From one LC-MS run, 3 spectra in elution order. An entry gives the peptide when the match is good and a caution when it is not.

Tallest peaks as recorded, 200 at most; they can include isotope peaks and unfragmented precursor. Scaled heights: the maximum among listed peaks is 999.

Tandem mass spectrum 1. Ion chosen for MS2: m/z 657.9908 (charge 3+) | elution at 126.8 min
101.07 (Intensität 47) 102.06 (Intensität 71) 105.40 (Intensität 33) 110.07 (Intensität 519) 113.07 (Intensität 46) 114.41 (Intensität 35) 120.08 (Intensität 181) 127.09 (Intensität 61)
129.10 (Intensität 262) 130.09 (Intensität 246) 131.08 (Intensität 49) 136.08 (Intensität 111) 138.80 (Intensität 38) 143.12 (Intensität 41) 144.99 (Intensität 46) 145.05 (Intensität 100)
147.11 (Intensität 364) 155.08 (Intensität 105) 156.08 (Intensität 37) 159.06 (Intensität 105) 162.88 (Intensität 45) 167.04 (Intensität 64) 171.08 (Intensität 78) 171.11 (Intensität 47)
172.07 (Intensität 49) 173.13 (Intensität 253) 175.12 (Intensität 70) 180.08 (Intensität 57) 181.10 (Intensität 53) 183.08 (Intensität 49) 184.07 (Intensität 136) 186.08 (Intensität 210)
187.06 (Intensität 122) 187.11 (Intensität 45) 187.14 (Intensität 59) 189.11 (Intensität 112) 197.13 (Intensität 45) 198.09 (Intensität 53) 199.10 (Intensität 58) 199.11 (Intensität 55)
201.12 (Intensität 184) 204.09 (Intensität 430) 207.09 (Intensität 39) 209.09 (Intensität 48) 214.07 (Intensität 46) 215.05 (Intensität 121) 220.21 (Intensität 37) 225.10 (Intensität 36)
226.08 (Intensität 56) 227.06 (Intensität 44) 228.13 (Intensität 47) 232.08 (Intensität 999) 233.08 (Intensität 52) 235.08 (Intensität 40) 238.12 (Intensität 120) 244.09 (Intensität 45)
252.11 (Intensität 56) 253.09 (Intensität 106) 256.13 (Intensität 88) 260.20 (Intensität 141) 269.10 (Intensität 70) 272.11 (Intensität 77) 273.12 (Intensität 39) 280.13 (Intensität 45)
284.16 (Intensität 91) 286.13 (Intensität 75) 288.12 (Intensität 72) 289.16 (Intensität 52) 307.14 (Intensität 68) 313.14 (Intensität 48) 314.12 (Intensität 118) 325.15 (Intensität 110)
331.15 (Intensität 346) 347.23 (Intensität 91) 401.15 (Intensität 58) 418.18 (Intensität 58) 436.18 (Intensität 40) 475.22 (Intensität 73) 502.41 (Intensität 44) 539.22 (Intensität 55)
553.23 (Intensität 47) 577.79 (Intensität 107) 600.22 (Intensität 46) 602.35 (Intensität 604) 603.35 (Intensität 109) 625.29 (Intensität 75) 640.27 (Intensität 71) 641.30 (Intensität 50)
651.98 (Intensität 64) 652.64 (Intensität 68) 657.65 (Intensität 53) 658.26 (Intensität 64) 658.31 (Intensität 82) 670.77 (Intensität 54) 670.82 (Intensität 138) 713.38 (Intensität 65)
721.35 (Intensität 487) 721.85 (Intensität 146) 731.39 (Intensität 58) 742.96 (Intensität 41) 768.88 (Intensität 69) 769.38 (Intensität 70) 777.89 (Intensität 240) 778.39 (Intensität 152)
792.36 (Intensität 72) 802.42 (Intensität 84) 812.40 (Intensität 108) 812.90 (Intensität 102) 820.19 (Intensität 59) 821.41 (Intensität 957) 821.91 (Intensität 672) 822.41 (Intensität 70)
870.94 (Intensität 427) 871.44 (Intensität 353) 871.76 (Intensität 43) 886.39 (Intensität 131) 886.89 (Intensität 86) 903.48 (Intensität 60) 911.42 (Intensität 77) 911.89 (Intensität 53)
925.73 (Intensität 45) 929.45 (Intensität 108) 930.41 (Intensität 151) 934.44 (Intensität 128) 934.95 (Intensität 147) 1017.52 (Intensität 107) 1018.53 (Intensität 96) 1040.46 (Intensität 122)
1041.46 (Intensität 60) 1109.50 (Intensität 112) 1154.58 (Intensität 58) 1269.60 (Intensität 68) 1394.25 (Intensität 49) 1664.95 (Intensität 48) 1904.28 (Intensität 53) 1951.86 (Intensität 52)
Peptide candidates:
- NN(+0.98)VSLTADHNTAEPGTSIK at M+2 | 0.70
- N(+0.98)NVSLTADHNTAEPGTSIK at M+2 | 0.20
Assignments (best match):
147.11,y(1) +K
260.20,y(2) +I
347.23,y(3) +S
602.35,y(6) +PGT
731.39,y(7) +E
802.42,y(8) +A
903.48,y(9) +T
1017.52,y(10) +N
1154.58,y(11) +H
577.79,y(11)^2
1269.60,y(12) +D
670.82,y(13)^2 +A
721.35,y(14)^2 +T
777.89,y(15)^2 +L
821.41,y(16)^2 +S
870.94,y(17)^2 +V
129.10,y(1)-18
130.09,y(1)-17
713.38,y(7)-18
768.88,y(15)-18^2
769.38,y(15)-17^2
812.40,y(16)-18^2
238.12,internal-PGT-18
256.13,internal-PGT
288.12,internal-TAD
102.06,E immonium
110.07,H immonium
603.35,y(6)+i
721.85,y(14)^2+i
778.39,y(15)^2+i
812.90,y(16)-18^2+i
821.91,y(16)^2+i
822.41,y(16)^2+2i
871.44,y(17)^2+i
1018.53,y(10)+i

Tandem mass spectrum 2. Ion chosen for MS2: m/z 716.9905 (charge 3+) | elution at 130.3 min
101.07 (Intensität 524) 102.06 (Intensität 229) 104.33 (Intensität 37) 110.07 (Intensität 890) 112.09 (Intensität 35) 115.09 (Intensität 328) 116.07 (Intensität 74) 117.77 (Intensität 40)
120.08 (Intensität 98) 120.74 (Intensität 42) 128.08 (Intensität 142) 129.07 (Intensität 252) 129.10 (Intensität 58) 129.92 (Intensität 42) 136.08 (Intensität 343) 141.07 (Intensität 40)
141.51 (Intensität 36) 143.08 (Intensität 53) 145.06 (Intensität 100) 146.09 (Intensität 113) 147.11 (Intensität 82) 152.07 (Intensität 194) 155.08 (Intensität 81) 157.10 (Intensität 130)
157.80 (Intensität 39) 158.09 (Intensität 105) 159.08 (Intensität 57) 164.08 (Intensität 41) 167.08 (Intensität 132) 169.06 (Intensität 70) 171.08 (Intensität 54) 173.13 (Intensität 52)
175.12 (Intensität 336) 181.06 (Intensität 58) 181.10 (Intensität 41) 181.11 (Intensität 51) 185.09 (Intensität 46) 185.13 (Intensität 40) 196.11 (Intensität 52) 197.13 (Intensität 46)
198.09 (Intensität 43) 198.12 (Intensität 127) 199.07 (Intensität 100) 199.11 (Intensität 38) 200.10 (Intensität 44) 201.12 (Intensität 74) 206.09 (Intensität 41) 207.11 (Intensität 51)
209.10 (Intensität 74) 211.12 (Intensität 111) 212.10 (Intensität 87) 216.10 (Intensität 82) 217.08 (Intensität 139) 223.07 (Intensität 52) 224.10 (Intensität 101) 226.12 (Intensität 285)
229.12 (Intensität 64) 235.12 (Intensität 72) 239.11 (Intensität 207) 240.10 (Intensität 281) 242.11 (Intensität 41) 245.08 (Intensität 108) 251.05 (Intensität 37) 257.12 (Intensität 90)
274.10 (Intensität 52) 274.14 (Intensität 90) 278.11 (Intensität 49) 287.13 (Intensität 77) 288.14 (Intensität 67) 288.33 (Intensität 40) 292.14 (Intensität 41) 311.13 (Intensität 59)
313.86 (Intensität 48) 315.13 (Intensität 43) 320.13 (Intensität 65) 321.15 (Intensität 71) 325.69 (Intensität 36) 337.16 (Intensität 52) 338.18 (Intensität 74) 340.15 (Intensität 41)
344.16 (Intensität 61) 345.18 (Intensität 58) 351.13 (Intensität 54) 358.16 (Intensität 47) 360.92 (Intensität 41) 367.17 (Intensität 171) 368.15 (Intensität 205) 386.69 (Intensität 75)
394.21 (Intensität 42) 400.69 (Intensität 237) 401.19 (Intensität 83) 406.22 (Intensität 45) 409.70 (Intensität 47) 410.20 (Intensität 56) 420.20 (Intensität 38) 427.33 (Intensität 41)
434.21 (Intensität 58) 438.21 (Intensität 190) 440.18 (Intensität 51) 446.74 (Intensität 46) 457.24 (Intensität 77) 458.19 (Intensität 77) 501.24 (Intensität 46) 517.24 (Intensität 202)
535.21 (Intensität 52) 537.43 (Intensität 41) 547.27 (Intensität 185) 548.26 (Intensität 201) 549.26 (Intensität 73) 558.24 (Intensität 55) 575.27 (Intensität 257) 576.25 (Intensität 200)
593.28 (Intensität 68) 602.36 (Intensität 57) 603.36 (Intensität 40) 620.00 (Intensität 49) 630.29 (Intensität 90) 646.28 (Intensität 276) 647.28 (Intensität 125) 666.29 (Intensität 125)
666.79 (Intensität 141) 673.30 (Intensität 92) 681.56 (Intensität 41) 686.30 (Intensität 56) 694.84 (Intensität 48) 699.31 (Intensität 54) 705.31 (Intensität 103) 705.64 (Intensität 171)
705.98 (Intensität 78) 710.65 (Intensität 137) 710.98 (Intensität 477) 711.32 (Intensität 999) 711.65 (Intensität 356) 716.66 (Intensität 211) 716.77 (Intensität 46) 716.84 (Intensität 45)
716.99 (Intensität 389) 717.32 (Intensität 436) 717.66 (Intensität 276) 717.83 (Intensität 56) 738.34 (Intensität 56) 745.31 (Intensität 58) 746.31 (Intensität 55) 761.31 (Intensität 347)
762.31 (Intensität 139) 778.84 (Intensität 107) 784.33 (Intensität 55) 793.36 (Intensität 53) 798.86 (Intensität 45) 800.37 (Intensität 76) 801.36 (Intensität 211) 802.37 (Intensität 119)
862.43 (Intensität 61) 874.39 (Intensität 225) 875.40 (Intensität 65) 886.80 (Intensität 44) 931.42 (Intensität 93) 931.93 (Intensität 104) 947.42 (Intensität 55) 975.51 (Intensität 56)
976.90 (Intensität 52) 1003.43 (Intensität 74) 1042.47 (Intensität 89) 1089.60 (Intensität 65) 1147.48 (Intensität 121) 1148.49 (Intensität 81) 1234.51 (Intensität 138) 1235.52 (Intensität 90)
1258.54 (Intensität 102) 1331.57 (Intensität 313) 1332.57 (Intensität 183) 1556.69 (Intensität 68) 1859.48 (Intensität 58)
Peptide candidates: no reliable match

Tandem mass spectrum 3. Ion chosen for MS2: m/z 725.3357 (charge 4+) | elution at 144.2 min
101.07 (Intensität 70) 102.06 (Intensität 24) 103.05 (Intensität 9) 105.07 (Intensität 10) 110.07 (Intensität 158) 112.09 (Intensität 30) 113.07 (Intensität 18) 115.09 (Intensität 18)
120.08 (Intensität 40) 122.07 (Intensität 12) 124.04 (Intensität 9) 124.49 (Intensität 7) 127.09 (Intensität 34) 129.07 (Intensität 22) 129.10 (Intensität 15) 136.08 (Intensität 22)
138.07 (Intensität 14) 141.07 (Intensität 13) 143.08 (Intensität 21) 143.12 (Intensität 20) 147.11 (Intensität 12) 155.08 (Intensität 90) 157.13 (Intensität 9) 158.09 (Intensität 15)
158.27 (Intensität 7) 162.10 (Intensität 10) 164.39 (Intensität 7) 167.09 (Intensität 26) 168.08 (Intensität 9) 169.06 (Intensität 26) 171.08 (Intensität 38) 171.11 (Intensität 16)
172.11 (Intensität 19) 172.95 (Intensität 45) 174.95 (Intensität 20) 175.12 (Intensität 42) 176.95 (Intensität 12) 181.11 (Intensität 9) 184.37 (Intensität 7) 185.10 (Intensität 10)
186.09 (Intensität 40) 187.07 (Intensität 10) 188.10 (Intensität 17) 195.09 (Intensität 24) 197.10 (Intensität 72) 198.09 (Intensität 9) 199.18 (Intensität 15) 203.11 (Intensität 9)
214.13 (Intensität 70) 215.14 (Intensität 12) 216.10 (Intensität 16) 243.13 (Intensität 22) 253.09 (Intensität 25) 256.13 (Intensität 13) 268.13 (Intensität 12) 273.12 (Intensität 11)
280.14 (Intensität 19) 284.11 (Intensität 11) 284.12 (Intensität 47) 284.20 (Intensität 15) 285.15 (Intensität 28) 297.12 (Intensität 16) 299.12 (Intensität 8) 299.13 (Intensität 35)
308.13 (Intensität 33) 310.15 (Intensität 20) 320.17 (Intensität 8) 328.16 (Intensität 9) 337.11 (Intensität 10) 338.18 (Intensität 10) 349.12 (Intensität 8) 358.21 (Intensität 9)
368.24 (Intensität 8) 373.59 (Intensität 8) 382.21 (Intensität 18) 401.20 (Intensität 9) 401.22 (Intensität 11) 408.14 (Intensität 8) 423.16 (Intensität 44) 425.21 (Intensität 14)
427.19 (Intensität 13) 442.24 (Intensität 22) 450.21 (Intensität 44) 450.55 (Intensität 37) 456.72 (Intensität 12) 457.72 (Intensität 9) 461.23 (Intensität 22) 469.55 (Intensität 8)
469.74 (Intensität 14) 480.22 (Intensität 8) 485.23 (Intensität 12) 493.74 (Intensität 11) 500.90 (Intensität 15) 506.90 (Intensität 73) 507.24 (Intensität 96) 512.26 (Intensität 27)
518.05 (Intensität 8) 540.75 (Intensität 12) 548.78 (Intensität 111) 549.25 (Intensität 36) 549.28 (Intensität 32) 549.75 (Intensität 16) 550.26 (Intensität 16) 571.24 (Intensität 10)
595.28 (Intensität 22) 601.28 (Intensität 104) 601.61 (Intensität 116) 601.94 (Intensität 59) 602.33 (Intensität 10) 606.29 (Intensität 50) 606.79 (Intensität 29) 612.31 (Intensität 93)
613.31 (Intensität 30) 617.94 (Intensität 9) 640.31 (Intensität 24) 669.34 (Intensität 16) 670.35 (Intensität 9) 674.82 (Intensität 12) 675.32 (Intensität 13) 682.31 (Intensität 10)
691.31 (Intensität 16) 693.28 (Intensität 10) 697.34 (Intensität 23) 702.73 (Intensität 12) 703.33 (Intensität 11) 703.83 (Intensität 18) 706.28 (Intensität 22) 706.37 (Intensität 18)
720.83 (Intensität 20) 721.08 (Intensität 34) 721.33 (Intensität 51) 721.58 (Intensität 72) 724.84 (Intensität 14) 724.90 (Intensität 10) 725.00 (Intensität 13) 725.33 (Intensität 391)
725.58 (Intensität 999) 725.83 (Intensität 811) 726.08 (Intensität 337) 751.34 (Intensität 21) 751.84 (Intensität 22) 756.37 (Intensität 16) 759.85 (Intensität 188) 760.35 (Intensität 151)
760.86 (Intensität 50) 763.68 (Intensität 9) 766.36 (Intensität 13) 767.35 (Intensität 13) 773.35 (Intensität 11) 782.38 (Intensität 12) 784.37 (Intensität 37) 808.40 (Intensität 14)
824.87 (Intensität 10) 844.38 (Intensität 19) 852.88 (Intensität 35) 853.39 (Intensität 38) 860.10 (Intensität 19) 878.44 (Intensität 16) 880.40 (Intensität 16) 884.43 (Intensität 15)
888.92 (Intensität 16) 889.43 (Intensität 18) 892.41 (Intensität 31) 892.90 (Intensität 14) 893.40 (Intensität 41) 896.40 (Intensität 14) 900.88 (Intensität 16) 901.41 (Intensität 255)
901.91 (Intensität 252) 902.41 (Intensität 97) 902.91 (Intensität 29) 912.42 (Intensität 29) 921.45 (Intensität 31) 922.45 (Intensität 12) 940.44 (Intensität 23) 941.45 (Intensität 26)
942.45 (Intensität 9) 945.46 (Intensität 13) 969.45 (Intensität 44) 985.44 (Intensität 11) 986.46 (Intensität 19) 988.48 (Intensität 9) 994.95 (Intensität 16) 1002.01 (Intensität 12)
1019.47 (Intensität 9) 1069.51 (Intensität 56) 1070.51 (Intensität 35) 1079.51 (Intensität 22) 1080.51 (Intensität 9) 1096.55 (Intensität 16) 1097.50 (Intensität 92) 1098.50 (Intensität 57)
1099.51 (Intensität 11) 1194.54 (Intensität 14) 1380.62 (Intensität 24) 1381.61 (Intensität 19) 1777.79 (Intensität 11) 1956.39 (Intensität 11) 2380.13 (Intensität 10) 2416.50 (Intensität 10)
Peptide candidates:
- GRP(+15.99)GQQGSQGQPGEP(+15.99)GHDGTP(+15.99)GRP(+15.99)GPP(+15.99)GR | 0.70
Assignments:
175.12,y(1) +R
442.24,y(4) +PP(+15.99)G
612.31,y(6) +P(+15.99)G
469.74,y(9)^2 +P(+15.99)GR
1096.55,y(11) +GT
548.78,y(11)^2
606.29,y(12)^2 +D
674.82,y(13)^2 +H
450.21,y(13)^3
703.33,y(14)^2 +G
759.85,y(15)^2 +P(+15.99)
506.90,y(15)^3
852.88,y(17)^2 +GE
901.41,y(18)^2 +P
601.28,y(18)^3
214.13,b(2) +GR
512.26,b(5) +P(+15.99)GQ
640.31,b(6) +Q
697.34,b(7) +G
784.37,b(8) +S
912.42,b(9) +Q
456.72,b(9)^2
969.45,b(10) +G
485.23,b(10)^2
1097.50,b(11) +Q
549.25,b(11)^2
1380.62,b(14) +PGE
844.38,b(17)^2 +P(+15.99)GH
158.09,y(1)-17
328.16,y(3)-17
425.21,y(4)-17
595.28,y(6)-17
808.40,y(8)-17
921.45,y(9)-17
461.23,y(9)-17^2
751.34,y(15)-17^2
892.41,y(18)-18^2
985.44,y(20)-17^2
197.10,b(2)-17
310.15,b(3)-17
766.36,b(8)-18
540.75,b(11)-17^2
669.34,a(7)
756.37,a(8)
884.43,a(9)
941.45,a(10)
1069.51,a(11)
720.83,p-18^4
721.08,p-17^4
725.33,p^4
127.09,internal-PG-28
143.08,internal-P(+15.99)G-28
155.08,internal-PG
167.09,internal-GH-28
169.06,internal-GE-18
171.08,internal-P(+15.99)G
186.09,internal-GQ
187.07,internal-GE
188.10,internal-SQ-28
195.09,internal-GH
198.09,internal-SQ-18
216.10,internal-SQ
253.09,internal-HD
268.13,internal-P(+15.99)GP
273.12,internal-QGS
284.12,internal-PGE
299.13,internal-P(+15.99)GQ
308.13,internal-P(+15.99)GH
423.16,internal-P(+15.99)GHD
427.19,internal-P(+15.99)GQQ
571.24,internal-P(+15.99)GQQGS
101.07,Q immonium
102.06,E immonium
110.07,H immonium
112.09,R-17 immonium
450.55,y(13)^3+i
507.24,y(15)^3+i
549.28,y(11)^2+i
549.75,b(11)^2+i
550.26,b(11)^2+2i
601.61,y(18)^3+i
601.94,y(18)^3+2i
606.79,y(12)^2+i
613.31,y(6)+i
670.35,a(7)+i
675.32,y(13)^2+i
703.83,y(14)^2+i
721.33,p-17^4+i
721.58,p-17^4+2i
725.58,p^4+i
725.83,p^4+2i
726.08,p^4+3i
751.84,y(15)-17^2+i
760.35,y(15)^2+i
760.86,y(15)^2+2i
853.39,y(17)^2+i
901.91,y(18)^2+i
902.41,y(18)^2+2i
902.91,y(18)^2+3i
922.45,y(9)-17+i
942.45,a(10)+i
1070.51,a(11)+i
1098.50,b(11)+i
1099.51,b(11)+2i
1381.61,b(14)+i

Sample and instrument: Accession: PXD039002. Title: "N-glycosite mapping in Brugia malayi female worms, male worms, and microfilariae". Sample origin: Brugia malayi. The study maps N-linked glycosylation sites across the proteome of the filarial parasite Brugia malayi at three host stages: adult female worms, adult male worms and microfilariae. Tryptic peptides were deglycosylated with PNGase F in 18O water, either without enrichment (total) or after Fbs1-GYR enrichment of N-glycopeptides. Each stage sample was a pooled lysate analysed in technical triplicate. Conditions of this sample: material: whole worms; time: adult male; treatment: PNGase F deglycosylation in 18O water; extract: total tryptic peptides (no enrichment). Digestion enzyme: trypsin. Instrument used: Q Exactive.